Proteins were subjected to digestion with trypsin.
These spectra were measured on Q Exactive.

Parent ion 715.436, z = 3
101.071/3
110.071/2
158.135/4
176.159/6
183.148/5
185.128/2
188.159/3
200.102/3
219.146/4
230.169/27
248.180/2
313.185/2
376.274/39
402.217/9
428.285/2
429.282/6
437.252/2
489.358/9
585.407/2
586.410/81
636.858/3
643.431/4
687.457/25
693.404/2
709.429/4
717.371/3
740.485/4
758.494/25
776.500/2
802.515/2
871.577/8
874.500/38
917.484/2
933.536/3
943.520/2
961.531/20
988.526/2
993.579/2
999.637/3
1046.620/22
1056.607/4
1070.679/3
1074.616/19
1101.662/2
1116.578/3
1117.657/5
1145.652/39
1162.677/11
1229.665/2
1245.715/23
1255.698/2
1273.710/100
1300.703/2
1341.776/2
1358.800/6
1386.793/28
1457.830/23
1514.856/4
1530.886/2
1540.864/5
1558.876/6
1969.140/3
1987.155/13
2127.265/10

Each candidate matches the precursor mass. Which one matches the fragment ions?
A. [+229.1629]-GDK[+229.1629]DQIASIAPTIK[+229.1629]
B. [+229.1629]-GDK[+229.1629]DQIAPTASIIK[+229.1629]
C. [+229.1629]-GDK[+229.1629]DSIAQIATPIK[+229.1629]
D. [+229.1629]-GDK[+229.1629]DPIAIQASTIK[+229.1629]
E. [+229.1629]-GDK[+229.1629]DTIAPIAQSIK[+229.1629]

C fits best. Compare the matched b and y ions: 11 for A, 5 for B, 17 for C, 5 for D and 5 for E.

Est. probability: 99%
What each peak is: 101.071 -> imm. Q | 185.128 -> int(IA) | 200.102 -> int(AQ) | 230.169 -> cleaved tag | 313.185 -> int(IAQ) | 376.274 -> y1 | 402.217 -> b2 | 489.358 -> y2 | 586.410 -> y3 | 687.457 -> y4 | 709.429 -> precursor-H2O+++ | 740.485 -> y5-H2O | 758.494 -> y5 | 871.577 -> y6 | 874.500 -> b4 | 933.536 -> a5 | 943.520 -> b5-H2O | 961.531 -> b5 | 999.637 -> y7 | 1046.620 -> a6 | 1056.607 -> b6-H2O | 1070.679 -> y8 | 1074.616 -> b6 | 1117.657 -> a7 | 1145.652 -> b7 | 1245.715 -> a8 | 1255.698 -> b8-H2O | 1273.710 -> b8 | 1358.800 -> a9 | 1386.793 -> b9 | 1457.830 -> b10 | 1530.886 -> a11 | 1540.864 -> b11-H2O | 1558.876 -> b11